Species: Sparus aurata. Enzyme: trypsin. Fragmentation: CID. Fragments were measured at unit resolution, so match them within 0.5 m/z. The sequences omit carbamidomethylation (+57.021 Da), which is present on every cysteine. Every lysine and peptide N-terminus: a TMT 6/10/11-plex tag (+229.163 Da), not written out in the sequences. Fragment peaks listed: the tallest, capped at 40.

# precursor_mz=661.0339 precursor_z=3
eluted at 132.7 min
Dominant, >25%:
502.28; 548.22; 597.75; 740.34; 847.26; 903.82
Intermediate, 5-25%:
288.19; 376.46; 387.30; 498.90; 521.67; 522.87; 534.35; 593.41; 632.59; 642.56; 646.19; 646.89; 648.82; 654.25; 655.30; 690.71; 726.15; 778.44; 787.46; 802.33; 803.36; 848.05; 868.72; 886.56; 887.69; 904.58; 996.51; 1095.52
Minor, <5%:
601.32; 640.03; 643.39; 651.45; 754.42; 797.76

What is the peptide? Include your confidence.
TYVAFGQVVEGVDVLR
Reliability: 99%

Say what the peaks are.
y2 (288.19) | y3 (387.30) | b7^2 (498.90) | y4 (502.28) | b8^2 (548.22) | b3 (593.41) | b9^2 (597.75) | y5 (601.32) | prec-H2O^3 (655.30) | b11^2 (690.71) | b12^2 (740.34) | y7 (787.46) | b14^2 (847.26) | y8 (886.56) | y8 isotope (887.69) | b15^2 (903.82) | b7 (996.51) | b8 (1095.52)

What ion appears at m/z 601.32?
At m/z 601.32: y5, corresponding to the last 5 residues (VDVLR), charge 1+.

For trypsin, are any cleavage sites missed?
No site was missed.

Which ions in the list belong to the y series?
y2, y3, y4, y5, y7 and y8.